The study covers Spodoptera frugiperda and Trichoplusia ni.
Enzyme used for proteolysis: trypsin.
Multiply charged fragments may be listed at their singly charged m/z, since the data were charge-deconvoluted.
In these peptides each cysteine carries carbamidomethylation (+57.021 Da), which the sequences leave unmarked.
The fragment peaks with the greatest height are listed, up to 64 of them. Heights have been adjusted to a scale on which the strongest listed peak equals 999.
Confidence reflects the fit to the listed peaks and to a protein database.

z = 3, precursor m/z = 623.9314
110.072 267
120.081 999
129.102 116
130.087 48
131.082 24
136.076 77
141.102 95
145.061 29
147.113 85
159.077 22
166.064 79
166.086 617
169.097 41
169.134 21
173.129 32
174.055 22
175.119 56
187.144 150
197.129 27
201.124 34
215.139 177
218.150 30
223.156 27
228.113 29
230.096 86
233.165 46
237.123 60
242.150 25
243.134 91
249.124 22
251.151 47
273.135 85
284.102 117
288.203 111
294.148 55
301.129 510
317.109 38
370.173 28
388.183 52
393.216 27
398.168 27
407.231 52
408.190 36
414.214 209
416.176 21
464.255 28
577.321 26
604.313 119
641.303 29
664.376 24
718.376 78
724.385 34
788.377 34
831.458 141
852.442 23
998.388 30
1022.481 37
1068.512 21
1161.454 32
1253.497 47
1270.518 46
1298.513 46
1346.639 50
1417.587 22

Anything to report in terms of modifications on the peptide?
Nope.

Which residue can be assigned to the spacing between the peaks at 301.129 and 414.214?
Measured gap 113.085 versus residue mass 113.084: a match to leucine or isoleucine (L/I).

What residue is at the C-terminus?
Phenylalanine, i.e. F.

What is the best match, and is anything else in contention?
{"YHLMNNNCNHFTSAF": "99%"}

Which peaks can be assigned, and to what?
{"immonium H": 110.072, "immonium F": 120.081, "int SA-CO": 131.082, "immonium Y": 136.076, "int SA": 159.077, "y1": 166.086, "int HL-CO": 223.156, "y2": 237.123, "int FT": 249.124, "int HL": 251.151, "b2": 301.129, "b3": 414.214, "b9": 1161.454, "a10": 1270.518, "b10": 1298.513}

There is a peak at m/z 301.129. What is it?
You are looking at b2 at m/z 301.129, which corresponds to the first 2 residues (YH), charge 1+.

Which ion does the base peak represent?
The signal at m/z 120.081 is annotated immonium F: the immonium ion of phenylalanine.

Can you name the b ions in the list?
b2, b3, b9 and b10.